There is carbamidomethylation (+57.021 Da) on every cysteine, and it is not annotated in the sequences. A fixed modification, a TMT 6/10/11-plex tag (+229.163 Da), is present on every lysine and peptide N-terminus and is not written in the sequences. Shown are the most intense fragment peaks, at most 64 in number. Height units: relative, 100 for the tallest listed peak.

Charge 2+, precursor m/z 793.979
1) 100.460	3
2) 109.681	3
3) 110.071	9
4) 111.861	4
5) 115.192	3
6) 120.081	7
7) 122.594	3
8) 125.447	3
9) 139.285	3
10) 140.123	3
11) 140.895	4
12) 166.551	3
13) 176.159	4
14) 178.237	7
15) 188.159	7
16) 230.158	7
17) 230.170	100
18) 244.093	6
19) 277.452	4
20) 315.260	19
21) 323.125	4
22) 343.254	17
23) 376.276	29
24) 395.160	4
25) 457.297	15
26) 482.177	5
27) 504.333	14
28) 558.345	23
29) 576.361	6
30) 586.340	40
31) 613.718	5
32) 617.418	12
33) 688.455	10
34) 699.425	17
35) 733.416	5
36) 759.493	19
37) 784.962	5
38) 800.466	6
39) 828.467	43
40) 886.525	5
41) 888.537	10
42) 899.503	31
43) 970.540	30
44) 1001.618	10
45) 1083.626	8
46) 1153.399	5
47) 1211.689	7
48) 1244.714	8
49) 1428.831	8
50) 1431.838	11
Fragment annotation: 376.276 is y(1) +K | 504.333 is y(2) +Q | 617.418 is y(3) +L | 688.455 is y(4) +A | 759.493 is y(5) +A | 888.537 is y(6) +E | 1001.618 is y(7) +L | 1244.714 is y(9) +NE | 343.254 is b(1) +I | 457.297 is b(2) +N | 586.340 is b(3) +E | 699.425 is b(4) +L | 828.467 is b(5) +E | 899.503 is b(6) +A | 970.540 is b(7) +A | 1083.626 is b(8) +L | 1211.689 is b(9) +Q | 315.260 is a(1) | 558.345 is a(3) | 800.466 is a(5) | 244.093 is int NE | 230.170 is tag ion
Hits:
#1 INELEAALQK (secure, 99%)
Modified residues: only the fixed ones | Formula: C65[13C]8H125N15[15N]2O21 | Backbone bonds with an ion: 9 of 9 | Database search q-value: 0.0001 | Protein match: Protein Hook homolog 1 (HOOK1, Q9UJC3) | Location: 585-594 | Protein's organism: Homo sapiens | Order not shown by the fragments: none

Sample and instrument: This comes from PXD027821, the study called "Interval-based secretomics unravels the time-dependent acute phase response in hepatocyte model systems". Sample: Homo sapiens. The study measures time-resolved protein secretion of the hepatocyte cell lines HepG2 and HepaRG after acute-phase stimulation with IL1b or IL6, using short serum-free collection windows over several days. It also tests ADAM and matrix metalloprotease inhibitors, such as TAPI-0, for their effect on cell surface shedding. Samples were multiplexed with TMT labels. The digest was prepared with trypsin. Instrument: Q Exactive.